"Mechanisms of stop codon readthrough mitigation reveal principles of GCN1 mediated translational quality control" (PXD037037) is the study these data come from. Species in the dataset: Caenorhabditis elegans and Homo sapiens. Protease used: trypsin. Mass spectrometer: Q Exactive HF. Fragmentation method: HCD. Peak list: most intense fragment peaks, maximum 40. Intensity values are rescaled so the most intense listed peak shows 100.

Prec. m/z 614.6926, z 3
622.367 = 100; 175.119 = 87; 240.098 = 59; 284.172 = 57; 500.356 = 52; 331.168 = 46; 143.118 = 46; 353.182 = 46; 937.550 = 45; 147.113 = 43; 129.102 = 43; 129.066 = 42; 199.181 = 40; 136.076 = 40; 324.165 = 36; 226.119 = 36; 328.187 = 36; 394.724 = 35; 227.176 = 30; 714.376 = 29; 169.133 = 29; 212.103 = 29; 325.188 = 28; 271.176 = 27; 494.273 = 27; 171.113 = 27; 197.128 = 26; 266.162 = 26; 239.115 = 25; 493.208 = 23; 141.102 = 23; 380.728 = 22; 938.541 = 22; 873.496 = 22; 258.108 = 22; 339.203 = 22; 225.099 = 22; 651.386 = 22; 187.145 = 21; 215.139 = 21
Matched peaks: 147.113 = y1; 284.172 = y2; 622.367 = y5; 937.550 = y8; 129.102 = y1-H2O; 266.162 = y2-H2O; 239.115 = b2-H2O; 240.098 = b2-NH3; 353.182 = b3-NH3; 651.386 = b6-H2O; 394.724 = b7-H2O(2+); 324.165 = internal-VSH; 339.203 = internal-IPQ
Top candidate: QQLIVSHVTTIPQIHK
Estimated confidence: 90%
Next best: nothing close
Chemical formula: C83H140N24O23
Calculated mass: 1841.0523 Da
Bond coverage: 4 of 15
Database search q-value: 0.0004
Protein match: Late endosomal/lysosomal adaptor and MAPK and MTOR activator 5 (lmtr-3, Q8WQG5)